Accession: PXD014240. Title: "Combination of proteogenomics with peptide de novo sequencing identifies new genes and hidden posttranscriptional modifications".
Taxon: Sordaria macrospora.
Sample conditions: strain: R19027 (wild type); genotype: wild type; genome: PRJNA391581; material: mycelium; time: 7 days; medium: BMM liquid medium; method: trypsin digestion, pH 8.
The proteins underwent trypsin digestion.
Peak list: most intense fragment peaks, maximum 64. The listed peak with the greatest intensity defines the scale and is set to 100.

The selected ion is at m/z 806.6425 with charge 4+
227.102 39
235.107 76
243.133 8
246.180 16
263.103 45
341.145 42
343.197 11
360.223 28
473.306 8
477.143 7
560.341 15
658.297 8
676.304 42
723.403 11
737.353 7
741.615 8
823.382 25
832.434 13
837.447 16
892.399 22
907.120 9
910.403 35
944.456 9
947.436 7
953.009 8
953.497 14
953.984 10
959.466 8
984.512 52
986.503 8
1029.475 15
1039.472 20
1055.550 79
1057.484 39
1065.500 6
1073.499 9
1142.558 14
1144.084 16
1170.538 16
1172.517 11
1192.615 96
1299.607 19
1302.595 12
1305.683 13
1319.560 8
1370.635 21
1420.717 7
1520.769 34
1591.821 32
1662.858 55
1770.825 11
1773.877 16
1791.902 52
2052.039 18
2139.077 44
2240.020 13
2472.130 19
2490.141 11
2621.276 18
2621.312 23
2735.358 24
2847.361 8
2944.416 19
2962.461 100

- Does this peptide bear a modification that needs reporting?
  None to report.

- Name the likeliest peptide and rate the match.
  FDPENPTHFSFLEAATNLHAFNYSINVK [confident, 99%]

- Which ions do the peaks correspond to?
  227.102 int. PE; 235.107 a2; 243.133 int. LE; 246.180 y2; 263.103 b2; 341.145 int. PEN; 343.197 y3-NH3; 360.223 y3; 473.306 y4; 560.341 y5; 676.304 int. PENPTH; 723.403 y6; 837.447 y7; 953.009 y17^2; 984.512 y8; 1055.550 y9; 1172.517 b10; 1192.615 y10; 1305.683 y11; 1319.560 b11; 1520.769 y13; 1591.821 y14; 1662.858 y15; 1773.877 y16-H2O; 1791.902 y16; 2052.039 y18; 2139.077 y19; 2240.020 b20; 2621.312 y23; 2735.358 y24; 2944.416 y26-NH3

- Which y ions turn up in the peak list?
  y2, y3, y4, y5, y6, y7, y8, y9, y10, y11, y13, y14, y15, y16, y17, y18, y19, y23 and y24.